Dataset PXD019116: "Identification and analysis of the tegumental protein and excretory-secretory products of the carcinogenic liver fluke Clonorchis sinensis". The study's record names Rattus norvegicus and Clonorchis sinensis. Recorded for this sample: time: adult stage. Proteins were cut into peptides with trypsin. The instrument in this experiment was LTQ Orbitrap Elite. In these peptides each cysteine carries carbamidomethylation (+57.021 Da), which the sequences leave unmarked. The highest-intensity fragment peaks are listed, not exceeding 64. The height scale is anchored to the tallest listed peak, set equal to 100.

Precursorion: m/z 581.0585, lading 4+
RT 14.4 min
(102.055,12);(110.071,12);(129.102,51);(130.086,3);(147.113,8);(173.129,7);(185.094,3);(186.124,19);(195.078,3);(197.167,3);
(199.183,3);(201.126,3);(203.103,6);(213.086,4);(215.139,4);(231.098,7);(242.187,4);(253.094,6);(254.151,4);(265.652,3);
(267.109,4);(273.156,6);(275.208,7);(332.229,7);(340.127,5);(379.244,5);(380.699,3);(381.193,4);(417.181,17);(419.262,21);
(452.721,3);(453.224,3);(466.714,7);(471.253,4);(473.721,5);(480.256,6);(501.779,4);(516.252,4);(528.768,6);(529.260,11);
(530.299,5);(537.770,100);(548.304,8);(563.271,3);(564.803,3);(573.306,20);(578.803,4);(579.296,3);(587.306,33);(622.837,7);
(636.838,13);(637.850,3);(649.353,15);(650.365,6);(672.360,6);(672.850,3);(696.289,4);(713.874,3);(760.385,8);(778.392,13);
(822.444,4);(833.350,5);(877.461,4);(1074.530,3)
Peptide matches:
1) KLHENLSHDVVATVETESGKK	near certain
Elemental formula: C99H165N29O35
Monoisotopic mass: 2320.2023 Da
Error: +1.1 ppm
Bond coverage: 16 of 20
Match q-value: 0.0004
Protein: Voltage-dependent anion channel protein 2 (CLF_102045, H2KPI5)
Ions assigned: immonium E at 102.055; immonium H at 110.071; y1-H2O at 129.102; y1-NH3 at 130.086; y1 at 147.113; int. GK at 186.124; y4-H2O 2+ at 201.126; int. ET-CO at 203.103; int. ET-H2O at 213.086; int. ET at 231.098; b2 at 242.187; int. HD at 253.094; y5-H2O 2+ at 265.652; int. HE at 267.109; int. SGK at 273.156; y2 at 275.208; y3 at 332.229; int. SHD at 340.127; b3 at 379.244; y7-H2O 2+ at 380.699; y7-NH3 2+ at 381.193; y4 at 419.262; b8-H2O 2+ at 471.253; b8 2+ at 480.256; b9-H2O 2+ at 528.768; b9-NH3 2+ at 529.260; y5-H2O at 530.299; b9 2+ at 537.770; y5 at 548.304; b10 2+ at 587.306; b11 2+ at 636.838; y6 at 649.353; b12 2+ at 672.360; y13-H2O 2+ at 672.850; b13-H2O 2+ at 713.874; y7-H2O at 760.385; y7 at 778.392; b7 at 822.444; y8 at 877.461; b9 at 1074.530